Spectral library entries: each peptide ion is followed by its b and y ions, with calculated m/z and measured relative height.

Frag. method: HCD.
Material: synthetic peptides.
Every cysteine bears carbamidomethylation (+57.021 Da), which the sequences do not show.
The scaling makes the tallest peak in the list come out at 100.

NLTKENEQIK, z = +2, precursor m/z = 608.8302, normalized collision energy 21
147.113=27 y1+ | 228.134=60 b2+ | 329.182=17 b3+ | 479.235=17 b8++ | 495.267=100 y8++ | 551.809=15 y9++
586.320=16 b5+ | 760.384=26 y6+ | 888.479=51 y7+ | 989.526=81 y8+ | 1070.548=47 b9+

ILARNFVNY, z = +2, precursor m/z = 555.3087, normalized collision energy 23
182.081=24 y1+ | 227.175=19 b2+ | 296.124=65 y2+ | 298.213=1 b3+ | 358.216=6 b6++ | 395.193=5 y3+
407.750=8 b7++ | 454.314=2 b4+ | 464.772=34 b8++ | 498.767=2 y8++ | 542.261=1 y4+ | 568.357=3 b5+
656.304=1 y5+ | 715.425=18 b6+ | 812.405=3 y6+ | 814.493=100 b7+ | 883.442=34 y7+ | 928.536=31 b8+
996.526=7 y8+

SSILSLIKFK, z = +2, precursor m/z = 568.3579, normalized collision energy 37
147.113=14 y1+ | 175.071=32 b2+ | 288.155=33 b3+ | 294.181=48 y2+ | 324.726=1 y5++ | 368.242=2 y6++
401.239=6 b4+ | 422.276=63 y3+ | 424.784=6 y7++ | 481.326=3 y8++ | 488.271=3 b5+ | 524.842=1 y9++
535.360=31 y4+ | 601.356=1 b6+ | 648.444=22 y5+ | 735.476=100 y6+ | 848.560=71 y7+ | 961.644=10 y8+
989.603=1 b9+ | 1048.677=1 y9+

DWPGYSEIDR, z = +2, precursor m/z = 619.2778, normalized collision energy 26
175.119=2 y1+ | 290.146=1 y2+ | 302.114=11 b2+ | 391.688=1 y6++ | 399.166=1 b3+ | 403.230=1 y3+
456.188=1 b4+ | 468.725=100 y8++ | 532.273=1 y4+ | 561.764=1 y9++ | 619.305=11 y5+ | 782.368=4 y6+
839.389=9 y7+ | 936.442=39 y8+

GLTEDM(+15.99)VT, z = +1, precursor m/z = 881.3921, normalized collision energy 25
171.113=2 b2+ | 219.134=1 y2+ | 272.160=8 b3+ | 366.169=35 y3+ | 401.203=5 b4+ | 481.196=29 y4+
516.230=19 b5+ | 610.239=10 y5+ | 663.265=58 b6+ | 711.287=28 y6+ | 762.334=100 b7+ | 824.371=1 y7+

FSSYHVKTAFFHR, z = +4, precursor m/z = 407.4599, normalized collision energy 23
156.593=1 y2++ | 175.119=3 y1+ | 230.127=2 y3++ | 235.108=6 b2+ | 303.661=2 y4++ | 311.635=1 b5++
312.178=5 y2+ | 335.859=1 y8+++ | 339.180=2 y5++ | 341.175=1 b9+++ | 381.545=7 y9+++ | 389.703=2 y6++
435.900=7 y10+++ | 439.221=1 b11+++ | 453.751=4 y7++ | 459.246=12 y3+ | 464.911=46 y11+++ | 493.921=100 y12+++
503.285=6 y8++ | 511.259=2 b9++ | 571.815=11 y9++ | 584.793=1 b10++ | 606.315=5 y4+ | 622.262=1 b5+
653.346=4 y10++ | 677.352=2 y5+ | 696.862=1 y11++ | 778.399=2 y6+ | 849.425=1 b7+ | 906.494=1 y7+

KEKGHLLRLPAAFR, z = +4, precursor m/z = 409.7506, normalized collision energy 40
175.119=66 y1+ | 258.145=2 b2+ | 281.161=11 y5++ | 322.187=14 y2+ | 386.240=2 b3+ | 393.224=29 y3+
398.580=16 y10+++ | 415.753=12 y7++ | 417.588=4 y11+++ | 460.286=7 y12+++ | 464.262=38 y4+ | 472.295=68 y8++
528.837=95 y9++ | 561.314=67 y5+ | 597.367=23 y10++ | 625.878=100 y11++ | 674.398=27 y6+ | 689.925=5 y12++

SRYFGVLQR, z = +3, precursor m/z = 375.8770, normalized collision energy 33
175.119=46 y1+ | 208.634=4 y3++ | 244.140=21 b2+ | 303.178=50 y2+ | 407.204=15 b3+ | 416.262=100 y3+
441.745=1 y7++ | 515.330=12 y4+ | 554.272=7 b4+ | 572.352=17 y5+ | 611.294=82 b5+ | 710.362=11 b6+

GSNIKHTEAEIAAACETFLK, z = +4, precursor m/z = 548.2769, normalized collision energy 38
145.061=3 b2+ | 147.113=69 y1+ | 204.136=3 y3++ | 259.104=14 b3+ | 260.197=43 y2+ | 372.188=11 b4+
399.197=12 y6++ | 407.265=26 y3+ | 434.220=16 b8++ | 434.715=3 y7++ | 469.738=36 b9++ | 508.313=35 y4+
534.259=100 b10++ | 562.294=3 y10++ | 590.801=36 b11++ | 626.320=25 b12++ | 626.816=14 y11++ | 637.342=38 b6+
637.356=38 y5+ | 661.839=10 b13++ | 697.357=4 b14++ | 797.386=43 y6+ | 867.432=12 b8+ | 868.423=34 y7+
938.469=13 b9+ | 939.460=18 y8+ | 1067.512=27 b10+

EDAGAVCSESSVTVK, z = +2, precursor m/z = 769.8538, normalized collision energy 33
147.113=11 y1+ | 245.077=18 b2+ | 246.181=5 y2+ | 316.114=7 b3+ | 347.229=24 y3+ | 373.135=10 b4+
444.173=24 b5+ | 446.297=6 y4+ | 498.737=6 y9++ | 533.329=10 y5+ | 543.241=5 b6+ | 620.361=17 y6+
749.404=12 y7+ | 836.436=37 y8+ | 996.467=100 y9+ | 1095.535=47 y10+ | 1166.572=8 y11+ | 1223.594=14 y12+
1294.631=2 y13+

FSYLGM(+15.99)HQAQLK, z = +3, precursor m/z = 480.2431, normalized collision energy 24
147.113=4 y1+ | 235.108=27 b2+ | 260.197=3 y2+ | 362.709=1 y6++ | 388.255=1 y3+ | 398.171=4 b3+
436.226=2 y7++ | 459.293=1 y4+ | 464.737=35 y8++ | 511.255=1 b4+ | 521.279=35 y9++ | 587.351=3 y5+
602.811=100 y10++ | 646.327=82 y11++ | 724.410=2 y6+ | 928.467=2 y8+

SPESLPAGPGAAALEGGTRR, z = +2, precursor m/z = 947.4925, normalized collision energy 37
175.119=59 y1+ | 185.092=46 b2+ | 314.135=85 b3+ | 401.167=81 b4+ | 514.251=15 b5+ | 546.311=31 y5+
578.315=12 y12++ | 606.826=22 y13++ | 642.344=5 y14++ | 675.353=7 y6+ | 690.871=100 y15++ | 747.413=14 y16++
790.929=26 y17++ | 855.450=6 y18++ | 1155.623=12 y12+ | 1212.644=7 y13+ | 1283.682=6 y14+ | 1380.734=54 y15+